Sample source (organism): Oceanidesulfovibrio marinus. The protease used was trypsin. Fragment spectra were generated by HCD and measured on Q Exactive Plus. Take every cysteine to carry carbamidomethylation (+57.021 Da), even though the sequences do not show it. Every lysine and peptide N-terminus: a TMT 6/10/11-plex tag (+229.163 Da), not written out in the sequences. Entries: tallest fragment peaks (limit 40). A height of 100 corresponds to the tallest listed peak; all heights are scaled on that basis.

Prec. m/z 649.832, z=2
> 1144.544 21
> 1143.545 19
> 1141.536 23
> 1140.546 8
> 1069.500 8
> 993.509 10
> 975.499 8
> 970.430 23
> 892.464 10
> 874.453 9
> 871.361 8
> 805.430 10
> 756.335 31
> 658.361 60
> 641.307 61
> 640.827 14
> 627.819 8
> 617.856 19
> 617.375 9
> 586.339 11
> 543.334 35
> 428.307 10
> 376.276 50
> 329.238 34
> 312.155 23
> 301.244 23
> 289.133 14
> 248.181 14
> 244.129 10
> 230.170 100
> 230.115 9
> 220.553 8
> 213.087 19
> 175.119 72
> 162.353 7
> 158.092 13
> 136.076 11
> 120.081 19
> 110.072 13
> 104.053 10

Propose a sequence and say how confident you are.
#1 VVDDFSTMR (firm)

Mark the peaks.
104.053: M immonium; 120.081: F immonium; 158.092: y1-NH3+; 175.119: y1+; 230.170: tag ion; 289.133: y2-NH3+; 301.244: a1+; 312.155: y5-H2O++; 329.238: b1+; 428.307: b2+; 543.334: b3+; 640.827: prec-H2O++; 641.307: y5+; 658.361: b4+; 756.335: y6+; 805.430: b5+; 871.361: y7+; 874.453: b6-H2O+; 892.464: b6+; 970.430: y8+; 975.499: b7-H2O+; 993.509: b7+

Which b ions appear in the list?
b1, b2, b3, b4, b5, b6 and b7.